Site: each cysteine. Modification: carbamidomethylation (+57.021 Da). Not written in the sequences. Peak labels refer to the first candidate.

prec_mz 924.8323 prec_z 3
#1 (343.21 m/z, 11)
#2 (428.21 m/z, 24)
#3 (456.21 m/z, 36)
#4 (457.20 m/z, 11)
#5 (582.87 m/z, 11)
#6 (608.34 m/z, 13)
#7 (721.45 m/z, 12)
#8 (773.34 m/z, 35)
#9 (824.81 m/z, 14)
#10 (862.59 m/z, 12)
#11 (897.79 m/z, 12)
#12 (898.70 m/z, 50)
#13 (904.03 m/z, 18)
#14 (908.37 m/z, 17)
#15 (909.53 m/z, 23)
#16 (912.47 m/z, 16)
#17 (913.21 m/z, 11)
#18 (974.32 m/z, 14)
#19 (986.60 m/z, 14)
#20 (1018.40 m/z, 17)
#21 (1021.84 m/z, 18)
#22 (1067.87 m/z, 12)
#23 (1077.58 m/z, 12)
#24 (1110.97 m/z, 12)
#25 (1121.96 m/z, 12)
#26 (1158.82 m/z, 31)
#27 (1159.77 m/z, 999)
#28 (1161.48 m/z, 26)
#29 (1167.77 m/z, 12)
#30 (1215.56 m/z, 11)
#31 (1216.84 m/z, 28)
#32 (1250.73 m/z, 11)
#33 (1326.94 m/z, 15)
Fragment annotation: y21^3 773.34; b5 456.21; a5 428.21; b5+i 457.20
Candidate: VGDAIPSVEVFEGEPGKKVNLAELFK - weak, 60%

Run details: Digested with trypsin. Fragment masses are of low resolution, good to about 0.5 m/z.